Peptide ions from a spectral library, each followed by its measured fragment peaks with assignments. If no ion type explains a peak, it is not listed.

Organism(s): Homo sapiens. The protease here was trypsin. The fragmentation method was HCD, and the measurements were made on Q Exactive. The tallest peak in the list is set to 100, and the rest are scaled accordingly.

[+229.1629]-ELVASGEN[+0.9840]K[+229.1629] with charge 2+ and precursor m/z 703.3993
- 230.170:100 [tag ion]
- 331.218:11 [a1]
- 359.213:35 [b1]
- 376.275:55 [y1]
- 444.303:12 [a2]
- 472.296:36 [b2]
- 491.302:9 [y2]
- 543.372:3 [a3]
- 571.367:27 [b3]
- 642.401:12 [b4]
- 677.365:11 [y4]
- 729.432:8 [b5]
- 746.388:4 [y5-H2O]
- 764.396:11 [y5]
- 835.434:21 [y6]
- 915.490:3 [b7]
- 934.502:12 [y7]
- 1030.521:11 [b8]
- 1047.586:8 [y8]
Estimated confidence: 99%